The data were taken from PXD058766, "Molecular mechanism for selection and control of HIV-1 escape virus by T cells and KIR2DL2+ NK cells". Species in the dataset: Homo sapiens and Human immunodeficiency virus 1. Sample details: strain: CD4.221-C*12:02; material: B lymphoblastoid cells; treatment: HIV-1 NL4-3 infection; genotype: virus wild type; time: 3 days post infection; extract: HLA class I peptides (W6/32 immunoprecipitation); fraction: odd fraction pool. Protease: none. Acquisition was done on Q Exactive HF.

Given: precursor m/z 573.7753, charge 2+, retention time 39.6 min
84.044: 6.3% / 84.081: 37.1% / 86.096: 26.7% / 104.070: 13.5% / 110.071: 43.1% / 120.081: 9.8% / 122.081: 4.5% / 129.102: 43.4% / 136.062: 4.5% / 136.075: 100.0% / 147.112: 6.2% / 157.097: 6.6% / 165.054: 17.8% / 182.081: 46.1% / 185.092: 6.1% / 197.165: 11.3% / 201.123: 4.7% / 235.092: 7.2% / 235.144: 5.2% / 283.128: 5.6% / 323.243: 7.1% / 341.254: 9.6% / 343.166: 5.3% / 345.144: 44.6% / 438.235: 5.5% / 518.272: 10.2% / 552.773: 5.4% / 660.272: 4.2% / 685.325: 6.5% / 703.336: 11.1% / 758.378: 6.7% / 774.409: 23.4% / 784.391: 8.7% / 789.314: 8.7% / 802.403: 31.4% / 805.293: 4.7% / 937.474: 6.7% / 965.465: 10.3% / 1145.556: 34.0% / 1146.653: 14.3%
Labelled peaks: 182.08 [y1]; 345.14 [y2]; 703.34 [b6]; 802.40 [b7]; 965.47 [b8]; 685.33 [b6-18]; 343.17 [b6-18^2+]; 784.39 [b7-18]; 774.41 [a7]; 937.47 [a8]; 84.04 [E-18 immonium]; 136.08 [Y immonium]
Candidates, best first:
  TSREQTVYY [fairly confident, 90%]
Intensity explained: 45%
Cleavages seen: 3 of 8
Source protein: Mitochondrial-processing peptidase subunit beta (PMPCB, O75439)
Neutral mass: 1145.536 Da
Order not fixed by the main ion series: T1-T6